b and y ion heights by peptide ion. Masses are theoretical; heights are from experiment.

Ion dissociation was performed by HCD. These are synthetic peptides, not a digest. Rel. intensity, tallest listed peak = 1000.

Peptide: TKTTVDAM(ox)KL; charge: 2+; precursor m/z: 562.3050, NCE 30
(132.102 40) <y1>
(230.150 860) <b2>
(260.197 160) <y2>
(331.198 170) <b3>
(359.193 40) <b7(2+)>
(407.232 80) <y3>
(432.245 40) <b4>
(478.269 140) <y4>
(496.758 70) <b9(2+)>
(511.781 170) <y9(2+)>
(531.314 70) <b5>
(593.296 200) <y5>
(646.341 50) <b6>
(692.365 120) <y6>
(717.378 50) <b7>
(793.412 300) <y7>
(864.413 90) <b8>
(894.460 1000) <y8>

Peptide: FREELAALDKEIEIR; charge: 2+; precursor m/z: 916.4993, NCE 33
(175.119 420) <y1>
(288.203 790) <y2>
(304.177 120) <b2>
(530.330 310) <y4>
(562.262 210) <b4>
(651.838 70) <b11(2+)>
(675.346 80) <b5>
(746.383 110) <b6>
(787.467 1000) <y6>
(817.420 130) <b7>
(829.443 80) <b14(2+)>
(902.494 90) <y7>
(930.504 100) <b8>
(1045.531 810) <b9>
(1086.615 120) <y9>
(1157.652 130) <y10>
(1270.737 190) <y11>
(1302.669 110) <b11>
(1528.822 130) <y13>
(1544.796 370) <b13>
(1657.880 70) <b14>

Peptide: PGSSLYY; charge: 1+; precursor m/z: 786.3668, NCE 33
(155.081 374) <b2>
(182.081 48) <y1>
(242.114 843) <b3>
(329.146 1000) <b4>
(345.145 313) <y2>
(442.230 699) <b5>
(605.293 241) <b6>

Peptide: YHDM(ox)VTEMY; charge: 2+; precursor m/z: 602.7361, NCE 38
(182.081 1000) <y1>
(282.100 60) <b4(2+)>
(301.130 550) <b2>
(313.122 210) <y2>
(416.156 490) <b3>
(563.192 450) <b4>
(662.260 300) <b5>
(763.308 120) <b6>
(892.351 210) <b7>

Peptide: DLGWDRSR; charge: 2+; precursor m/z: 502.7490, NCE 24
(175.119 20) <y1>
(229.118 30) <b2>
(262.151 10) <y2>
(286.140 10) <b3>
(388.694 60) <y6(2+)>
(418.252 80) <y3>
(445.236 1000) <y7(2+)>
(587.246 30) <b5>
(830.379 20) <b7>

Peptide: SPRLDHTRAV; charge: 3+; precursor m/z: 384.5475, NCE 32
(118.086 40) <y1>
(171.100 20) <b3(2+)>
(185.092 20) <b2>
(189.123 30) <y2>
(285.156 40) <b5(2+)>
(292.169 160) <y5(2+)>
(341.193 130) <b3>
(345.224 150) <y3>
(349.683 20) <y6(2+)>
(353.685 80) <b6(2+)>
(404.209 20) <b7(2+)>
(406.225 30) <y7(2+)>
(446.272 1000) <y4>
(454.277 40) <b4>
(484.275 190) <y8(2+)>
(517.778 40) <b9(2+)>
(532.802 460) <y9(2+)>
(569.304 660) <b5>
(583.331 290) <y5>
(698.358 60) <y6>
(706.363 30) <b6>
(811.442 60) <y7>

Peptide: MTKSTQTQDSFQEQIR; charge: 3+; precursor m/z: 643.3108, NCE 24
(175.119 303) <y1>
(233.095 145) <b2>
(288.203 171) <y2>
(337.185 105) <y5(2+)>
(339.168 53) <b6(2+)>
(361.190 66) <b3>
(389.692 79) <b7(2+)>
(410.719 184) <y6(2+)>
(416.262 237) <y3>
(448.222 39) <b4>
(453.721 132) <b8(2+)>
(454.235 132) <y7(2+)>
(511.235 276) <b9(2+)>
(545.304 684) <y4>
(549.270 316) <b5>
(554.751 132) <b10(2+)>
(575.778 66) <y9(2+)>
(626.302 237) <y10(2+)>
(628.285 79) <b11(2+)>
(673.363 1000) <y5>
(677.329 250) <b6>
(690.331 26) <y11(2+)>
(692.314 79) <b12(2+)>
(756.835 39) <b13(2+)>
(778.376 158) <b7>
(820.431 526) <y6>
(820.865 39) <b14(2+)>
(848.418 184) <y14(2+)>
(877.407 53) <b15(2+)>
(898.942 211) <y15(2+)>
(906.435 79) <b8>
(907.463 474) <y7>
(1021.462 105) <b9>
(1022.490 710) <y8>
(1108.494 92) <b10>
(1150.549 79) <y9>
(1251.596 53) <y10>
(1255.562 39) <b11>

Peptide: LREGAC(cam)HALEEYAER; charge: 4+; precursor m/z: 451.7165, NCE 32
(175.119 290) <y1>
(188.103 40) <y3(2+)>
(269.635 50) <y4(2+)>
(270.192 20) <b2>
(304.162 340) <y2>
(375.199 1000) <y3>
(412.695 610) <b7(2+)>
(448.214 1000) <b8(2+)>
(504.756 390) <b9(2+)>
(527.294 40) <b5>
(538.262 350) <y4>
(569.277 520) <b10(2+)>
(633.798 330) <b11(2+)>
(667.305 70) <y5>
(687.324 160) <b6>
(715.330 20) <b12(2+)>
(824.383 80) <b7>
(895.420 70) <b8>
(1008.504 10) <b9>

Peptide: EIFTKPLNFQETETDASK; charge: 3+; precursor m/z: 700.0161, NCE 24
(147.113 40) <y1>
(234.145 80) <y2>
(243.134 340) <b2>
(305.182 110) <y3>
(376.177 80) <y7(2+)>
(390.202 30) <b3>
(420.209 80) <y4>
(440.698 20) <y8(2+)>
(491.250 30) <b4>
(504.728 80) <y9(2+)>
(521.257 200) <y5>
(545.800 30) <b9(2+)>
(578.262 140) <y10(2+)>
(609.830 20) <b10(2+)>
(635.283 20) <y11(2+)>
(650.299 220) <y6>
(674.351 20) <b11(2+)>
(691.825 60) <y12(2+)>
(740.352 200) <y13(2+)>
(751.347 650) <y7>
(804.399 180) <y14(2+)>
(829.482 60) <b7>
(854.923 270) <y15(2+)>
(880.389 780) <y8>
(928.457 1000) <y16(2+)>
(943.525 60) <b8>
(1008.448 200) <y9>
(1090.593 20) <b9>
(1155.516 60) <y10>
(1269.559 20) <y11>
(1479.696 80) <y13>